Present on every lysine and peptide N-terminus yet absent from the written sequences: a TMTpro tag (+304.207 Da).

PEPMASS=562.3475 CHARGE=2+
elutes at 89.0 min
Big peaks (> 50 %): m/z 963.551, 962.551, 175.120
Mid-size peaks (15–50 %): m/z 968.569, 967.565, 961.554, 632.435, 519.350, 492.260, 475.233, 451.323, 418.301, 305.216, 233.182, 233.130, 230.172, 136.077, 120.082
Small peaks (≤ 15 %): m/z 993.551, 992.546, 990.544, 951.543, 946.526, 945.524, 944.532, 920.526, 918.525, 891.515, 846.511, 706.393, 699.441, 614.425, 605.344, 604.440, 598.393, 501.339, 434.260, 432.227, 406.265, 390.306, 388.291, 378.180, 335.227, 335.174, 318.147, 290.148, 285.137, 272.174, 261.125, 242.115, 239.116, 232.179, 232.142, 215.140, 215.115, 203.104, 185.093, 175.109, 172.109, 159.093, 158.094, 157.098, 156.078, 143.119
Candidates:
1. ITIPYGR	98%
Modifications: only the fixed ones; Elemental formula: C46[13C]7H87N11[15N]2O13; Theoretical neutral mass: 1122.6722 Da; Explained intensity: 34%; Backbone bonds with an ion: 5 of 6; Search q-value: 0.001; Neutral mass: 1122.680 Da; Order taken from the database: P4-Y5
Fragment assignments: 136.077 (imm(Y)) | 158.094 (y1-NH3) | 175.120 (y1) | 215.115 (y2-NH3) | 232.142 (y2) | 305.216 (tag ion) | 318.147 (PYG internal) | 378.180 (y3-NH3) | 390.306 (a1) | 418.301 (b1) | 475.233 (y4-NH3) | 492.260 (y4) | 501.339 (b2-H2O) | 519.350 (b2) | 604.440 (a3) | 605.344 (y5) | 614.425 (b3-H2O) | 632.435 (b3) | 706.393 (y6)

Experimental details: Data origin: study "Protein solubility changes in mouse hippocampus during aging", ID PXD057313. The sample was prepared from Mus musculus. Experimental condition: run type: fraction series; material: hippocampus; fraction: 8. enzyme=trypsin. The measurements used Orbitrap Exploris 480 as the mass spectrometer and HCD for fragmentation.